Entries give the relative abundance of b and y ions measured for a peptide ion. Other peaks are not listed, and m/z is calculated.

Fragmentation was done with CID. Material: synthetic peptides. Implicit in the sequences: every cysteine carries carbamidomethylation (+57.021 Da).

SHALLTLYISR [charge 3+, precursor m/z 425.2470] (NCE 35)
175.119;4 [y1]
188.121;4 [y3^2+]
261.655;2 [b5^2+]
262.151;27 [y2]
269.653;54 [y4^2+]
312.179;10 [b6^2+]
326.195;25 [y5^2+]
368.721;60 [b7^2+]
375.235;66 [y3]
376.719;17 [y6^2+]
409.219;2 [b4]
450.253;38 [b8^2+]
506.795;24 [b9^2+]
522.303;7 [b5]
538.298;100 [y4]
550.311;5 [b10^2+]
623.351;23 [b6]
651.382;8 [y5]
736.435;28 [b7]
899.499;5 [b8]

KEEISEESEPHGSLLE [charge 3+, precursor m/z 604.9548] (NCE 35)
261.145;2 [y2]
484.738;1 [y9^2+]
531.235;6 [b9^2+]
587.304;3 [b5]
720.318;2 [b13^2+]
752.394;4 [y7]
776.860;21 [b14^2+]
778.360;6 [y14^2+]
833.402;100 [b15^2+]
842.881;10 [y15^2+]

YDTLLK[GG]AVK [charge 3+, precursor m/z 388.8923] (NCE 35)
147.113;57 [y1]
159.113;2 [y3^2+]
246.181;47 [y2]
279.098;62 [b2]
280.182;78 [y4^2+]
317.218;91 [y3]
336.724;39 [y5^2+]
380.145;52 [b3]
393.266;6 [y6^2+]
424.729;8 [b6^2+]
443.790;100 [y7^2+]
460.248;15 [b7^2+]
493.229;39 [b4]
501.303;79 [y8^2+]
509.782;6 [b8^2+]
559.356;71 [y4]
606.313;32 [b5]
672.440;32 [y5]
785.524;4 [y6]
848.451;2 [b6]
919.488;9 [b7]

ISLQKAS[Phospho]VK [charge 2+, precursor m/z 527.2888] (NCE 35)
201.123;14 [b2]
242.612;14 [y4^2+]
246.181;20 [y2]
285.684;2 [b5^2+]
314.207;5 [b3]
321.203;2 [b6^2+]
370.689;5 [y6^2+]
404.702;45 [b7^2+]
413.180;34 [y3]
427.231;100 [y7^2+]
442.266;25 [b4]
454.236;5 [b8^2+]
470.747;98 [y8^2+]
484.217;29 [y4]
570.361;11 [b5]
612.312;43 [y5]
641.398;24 [b6]
740.370;19 [y6]
808.396;6 [b7]
853.454;29 [y7]
907.465;8 [b8]
940.486;6 [y8]

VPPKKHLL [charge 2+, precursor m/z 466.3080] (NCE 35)
197.128;15 [b2]
245.186;2 [y2]
368.247;14 [y6^2+]
382.245;6 [y3]
400.761;18 [b7^2+]
416.774;100 [y7^2+]
422.276;3 [b4]
510.340;3 [y4]
550.371;4 [b5]
638.435;2 [y5]
735.488;62 [y6]
832.540;2 [y7]

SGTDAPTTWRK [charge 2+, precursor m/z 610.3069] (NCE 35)
246.108;4 [b3]
303.214;6 [y2]
361.135;12 [b4]
394.724;6 [y6^2+]
430.243;32 [y7^2+]
432.173;14 [b5]
487.756;10 [y8^2+]
489.293;9 [y3]
529.225;6 [b6]
537.254;3 [b10^2+]
538.280;16 [y9^2+]
566.791;3 [y10^2+]
590.341;7 [y4]
691.389;4 [y5]
731.321;3 [b8]
788.441;100 [y6]
859.478;38 [y7]
917.400;1 [b9]
974.505;7 [y8]
1073.501;9 [b10]
1075.553;3 [y9]

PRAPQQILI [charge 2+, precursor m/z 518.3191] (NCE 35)
245.186;10 [y2]
254.161;4 [b2]
325.198;2 [b3]
339.688;9 [b6^2+]
358.270;1 [y3]
396.230;62 [b7^2+]
452.772;100 [b8^2+]
486.329;1 [y4]
550.310;5 [b5]
678.368;9 [b6]
711.440;2 [y6]
782.477;3 [y7]
791.452;30 [b7]
904.536;4 [b8]

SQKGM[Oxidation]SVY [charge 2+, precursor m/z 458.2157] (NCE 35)
182.081;63 [y1]
216.098;13 [b2]
281.150;8 [y2]
318.145;3 [b6^2+]
344.193;22 [b3]
350.670;15 [y6^2+]
368.182;52 [y3]
401.214;1 [b4]
414.700;2 [y7^2+]
515.217;1 [y4]
548.250;15 [b5]
572.238;5 [y5]
635.282;12 [b6]
700.333;28 [y6]
734.350;100 [b7]

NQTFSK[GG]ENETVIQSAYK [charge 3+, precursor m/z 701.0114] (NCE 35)
243.109;22 [b2]
310.176;11 [y2]
344.156;8 [b3]
355.198;4 [y6^2+]
381.213;5 [y3]
404.732;1 [y7^2+]
410.701;1 [b6^2+]
455.256;7 [y8^2+]
468.245;26 [y4]
475.222;2 [b7^2+]
491.225;4 [b4]
519.777;2 [y9^2+]
532.244;5 [b8^2+]
576.798;6 [y10^2+]
578.257;12 [b5]
596.304;46 [y5]
641.320;4 [y11^2+]
647.289;18 [b10^2+]
709.388;100 [y6]
753.365;12 [b12^2+]
762.389;10 [y12^2+]
805.905;40 [y13^2+]
808.456;50 [y7]
817.394;6 [b13^2+]
820.395;6 [b6]
860.910;2 [b14^2+]
879.439;42 [y14^2+]
896.429;8 [b15^2+]
909.504;44 [y8]
929.963;99 [y15^2+]
949.437;8 [b7]
977.961;10 [b16^2+]
993.992;2 [y16^2+]
1038.547;6 [y9]
1063.480;2 [b8]
1152.589;3 [y10]
1192.523;2 [b9]
1281.632;2 [y11]
1392.639;1 [b11]

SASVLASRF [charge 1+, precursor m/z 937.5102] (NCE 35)
409.219;7 [y3]
458.261;7 [b5]
480.257;7 [y4]
529.298;7 [b6]
593.341;10 [y5]
692.409;7 [y6]
772.431;100 [b8]

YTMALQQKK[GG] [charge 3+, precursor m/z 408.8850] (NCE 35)
261.156;3 [y1]
265.118;20 [b2]
323.188;4 [y4^2+]
379.730;9 [y5^2+]
389.251;8 [y2]
396.159;7 [b3]
415.248;4 [y6^2+]
467.196;4 [b4]
480.768;100 [y7^2+]
482.750;1 [b8^2+]
517.309;9 [y3]
531.292;10 [y8^2+]
580.280;3 [b5]
645.368;4 [y4]
758.452;2 [y5]

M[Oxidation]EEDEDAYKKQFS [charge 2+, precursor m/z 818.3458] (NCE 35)
277.085;4 [b2]
381.177;7 [y3]
406.128;12 [b3]
436.237;3 [y7^2+]
493.751;2 [y8^2+]
509.272;27 [y4]
521.155;22 [b4]
558.272;14 [y9^2+]
615.786;11 [y10^2+]
628.261;11 [b10^2+]
637.367;37 [y5]
650.197;11 [b5]
680.307;29 [y11^2+]
744.828;92 [y12^2+]
765.224;47 [b6]
800.430;100 [y6]
836.261;6 [b7]
871.467;49 [y7]
986.494;23 [y8]
999.325;17 [b8]
1115.537;31 [y9]
1127.420;7 [b9]
1230.564;22 [y10]
1255.515;15 [b10]
1359.606;9 [y11]
1488.649;2 [y12]

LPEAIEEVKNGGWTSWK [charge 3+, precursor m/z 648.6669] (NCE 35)
211.144;4 [b2]
340.187;7 [b3]
411.224;7 [b4]
521.272;7 [y4]
524.308;7 [b5]
532.270;11 [y9^2+]
581.804;30 [y10^2+]
619.325;7 [b12^2+]
707.351;7 [y5]
710.846;30 [y12^2+]
712.364;7 [b13^2+]
764.373;11 [y6]
767.388;30 [y13^2+]
782.393;15 [b7]
802.907;48 [y14^2+]
821.394;11 [y7]
867.428;100 [y15^2+]
881.461;15 [b8]
915.955;89 [y16^2+]
935.437;26 [y8]

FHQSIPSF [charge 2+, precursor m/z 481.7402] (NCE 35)
166.086;7 [y1]
253.118;3 [y2]
285.135;3 [b2]
350.171;100 [y3]
355.685;2 [b6^2+]
399.201;8 [b7^2+]
408.206;2 [y7^2+]
463.255;4 [y4]
500.225;4 [b4]
613.309;87 [b5]
710.362;2 [b6]
797.394;12 [b7]